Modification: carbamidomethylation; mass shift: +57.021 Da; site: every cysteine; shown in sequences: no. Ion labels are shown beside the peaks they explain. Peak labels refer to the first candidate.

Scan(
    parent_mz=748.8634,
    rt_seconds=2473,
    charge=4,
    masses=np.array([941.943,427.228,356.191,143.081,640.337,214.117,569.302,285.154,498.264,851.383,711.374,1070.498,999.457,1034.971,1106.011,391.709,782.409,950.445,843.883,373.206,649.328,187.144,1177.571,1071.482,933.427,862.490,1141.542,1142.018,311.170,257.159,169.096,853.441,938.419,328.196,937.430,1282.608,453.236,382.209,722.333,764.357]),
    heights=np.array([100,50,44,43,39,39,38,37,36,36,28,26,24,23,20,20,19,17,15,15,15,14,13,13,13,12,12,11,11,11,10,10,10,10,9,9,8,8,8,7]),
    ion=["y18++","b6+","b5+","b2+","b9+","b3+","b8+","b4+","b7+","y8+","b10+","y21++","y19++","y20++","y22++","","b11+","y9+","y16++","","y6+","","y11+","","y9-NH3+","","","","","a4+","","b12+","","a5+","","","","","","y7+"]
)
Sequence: AAAAAAAAAAAAAADPVAGDHENIVSDSTQASR
Certainty: 0.99
Bonds covered: 20 of 32 | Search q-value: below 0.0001 | Order taken from the database: P16-V17, A18-E22, N23-I24, S28-R33

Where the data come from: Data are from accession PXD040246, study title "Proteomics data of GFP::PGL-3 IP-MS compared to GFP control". Sample origin: Caenorhabditis elegans. Sample conditions: material: embryos; treatment: heat stress (26 °C); extract: GFP-Trap immunoprecipitation. Digested with trypsin. Setup: Orbitrap Exploris 480, HCD.